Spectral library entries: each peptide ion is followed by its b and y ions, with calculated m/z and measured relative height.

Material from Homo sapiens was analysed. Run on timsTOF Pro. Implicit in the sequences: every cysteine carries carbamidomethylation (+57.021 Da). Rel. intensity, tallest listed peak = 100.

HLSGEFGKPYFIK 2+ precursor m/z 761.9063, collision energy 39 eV
251.1503 = 44 (b2+), 260.1969 = 35 (y2+), 338.1823 = 17 (b3+), 407.2653 = 46 (y3+), 524.2463 = 22 (b5+), 667.3813 = 100 (y5+)
671.3148 = 61 (b6+), 728.3362 = 22 (b7+), 852.4978 = 14 (y7+), 856.4312 = 38 (b8+), 1128.6088 = 12 (y9+), 1185.6302 = 14 (y10+)
1263.6157 = 26 (b11+), 1272.6624 = 19 (y11+)

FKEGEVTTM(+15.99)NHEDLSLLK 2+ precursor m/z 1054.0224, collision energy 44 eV
460.3130 = 57 (y4+), 462.2347 = 77 (b4+), 573.3970 = 100 (y5+), 591.2773 = 51 (b5+), 688.4240 = 63 (y6+), 690.3457 = 74 (b6+)
892.4411 = 60 (b8+), 1068.5684 = 32 (y9+), 1215.6038 = 12 (y10+), 1316.6515 = 12 (y11+), 1645.8102 = 24 (y14+)

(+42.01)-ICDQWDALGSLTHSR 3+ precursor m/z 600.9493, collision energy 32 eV
262.1510 = 29 (y2+), 307.1745 = 30 (y5++), 316.1326 = 34 (b2+), 379.2012 = 14 (y7++), 399.2099 = 13 (y3+), 431.1595 = 30 (b3+)
435.7432 = 22 (y8++), 471.2618 = 14 (y9++), 500.2576 = 36 (y4+), 528.7753 = 26 (y10++), 559.2181 = 44 (b4+), 613.3416 = 26 (y5+)
700.3737 = 38 (y6+), 743.3577 = 20 (y13++), 745.2974 = 19 (b5+), 757.3951 = 100 (y7+), 823.3730 = 16 (y14++), 860.3243 = 11 (b6+)
870.4792 = 16 (y8+), 931.3615 = 12 (b7+), 941.5163 = 10 (y9+), 1044.4456 = 14 (b8+), 1056.5432 = 19 (y10+), 1101.4669 = 10 (b9+)
1242.6226 = 10 (y11+)

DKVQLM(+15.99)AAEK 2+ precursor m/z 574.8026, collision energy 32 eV
244.1292 = 100 (b2+), 276.1554 = 88 (y2+), 343.1976 = 32 (b3+), 347.1925 = 84 (y3+), 418.2296 = 52 (y4+), 471.2562 = 67 (b4+)
565.2650 = 57 (y5+), 584.3402 = 66 (b5+), 678.3491 = 39 (y6+), 731.3756 = 12 (b6+), 802.4128 = 76 (b7+), 806.4077 = 73 (y7+)
905.4761 = 38 (y8+), 1002.4924 = 48 (b9+)

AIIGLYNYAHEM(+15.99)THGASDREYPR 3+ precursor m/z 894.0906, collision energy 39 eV
355.2340 = 51 (b4+), 360.6930 = 100 (y5++), 468.3181 = 38 (b5+), 525.7518 = 68 (y9++), 718.3228 = 44 (y12++), 720.3787 = 17 (y5+)
745.4243 = 9 (b7+), 851.3735 = 62 (y14++), 1025.4452 = 79 (y17++), 1106.9769 = 31 (y18++), 1123.5184 = 58 (b20++), 1163.5189 = 58 (y19++)
1192.0297 = 68 (y20++), 1248.5717 = 76 (y21++)

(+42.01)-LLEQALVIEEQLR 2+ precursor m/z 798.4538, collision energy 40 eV
398.2286 = 66 (b3+), 416.2616 = 42 (y3+), 526.2872 = 80 (b4+), 545.3042 = 25 (y4+), 597.3243 = 79 (b5+), 674.3468 = 61 (y5+)
710.4083 = 21 (b6+), 787.4308 = 41 (y6+), 809.4767 = 41 (b7+), 886.4993 = 55 (y7+), 999.5833 = 100 (y8+), 1070.6205 = 31 (y9+)
1198.6790 = 28 (y10+), 1440.8057 = 61 (y12+)

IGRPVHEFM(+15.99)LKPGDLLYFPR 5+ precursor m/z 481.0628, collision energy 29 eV
262.1712 = 40 (b5++), 272.1717 = 43 (y2+), 327.2139 = 26 (b3+), 330.7007 = 66 (b6++), 395.2219 = 35 (b7++), 419.2401 = 79 (y3+)
424.2667 = 23 (b4+), 468.7561 = 26 (b8++), 523.3351 = 36 (b5+), 542.2739 = 100 (b9++), 582.3035 = 63 (y4+), 598.8159 = 28 (b10++)
603.3375 = 21 (y10++), 660.3940 = 53 (b6+), 662.8633 = 23 (b11++), 695.3875 = 4 (y5+), 711.3897 = 32 (b12++), 739.9005 = 36 (b13++)
789.4366 = 17 (b7+), 797.4139 = 33 (b14++), 936.5050 = 22 (b8+), 1196.6245 = 4 (b10+)

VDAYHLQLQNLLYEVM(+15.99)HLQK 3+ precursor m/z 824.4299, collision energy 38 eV
286.1397 = 100 (b3+), 386.2127 = 49 (y6++), 388.2554 = 35 (y3+), 414.2060 = 49 (b7++), 449.2031 = 16 (b4+), 470.7480 = 67 (b8++)
525.3143 = 51 (y4+), 532.2657 = 45 (y8++), 534.7773 = 41 (b9++), 586.2620 = 40 (b5+), 588.8077 = 65 (y9++), 591.7988 = 71 (b10++)
645.3497 = 81 (y10++), 648.3408 = 76 (b11++), 672.3497 = 22 (y5+), 699.3461 = 38 (b6+), 702.3712 = 47 (y11++), 704.8828 = 49 (b12++)
771.4182 = 31 (y6+), 786.4145 = 36 (b13++), 827.4046 = 47 (b7+), 900.4608 = 16 (y7+), 900.4700 = 50 (b15++), 940.4887 = 21 (b8+)
943.5139 = 17 (y15++), 1012.0433 = 65 (y16++), 1063.5240 = 33 (y8+), 1068.5472 = 87 (b9+), 1099.0592 = 33 (b18++), 1176.6082 = 40 (y9+)
1182.5902 = 8 (b10+), 1289.6923 = 19 (y10+), 1295.6743 = 36 (b11+)

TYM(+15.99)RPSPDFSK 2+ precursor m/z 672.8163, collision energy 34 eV
234.1448 = 100 (y2+), 381.2133 = 43 (y3+), 412.1537 = 24 (b3+), 568.2548 = 69 (b4+), 593.2930 = 46 (y5+), 665.3076 = 38 (b5+)
680.3250 = 55 (y6+), 752.3396 = 55 (b6+), 777.3777 = 54 (y7+), 849.3923 = 35 (b7+), 933.4789 = 53 (y8+), 964.4193 = 26 (b8+)
1080.5143 = 12 (y9+), 1111.4877 = 23 (b9+)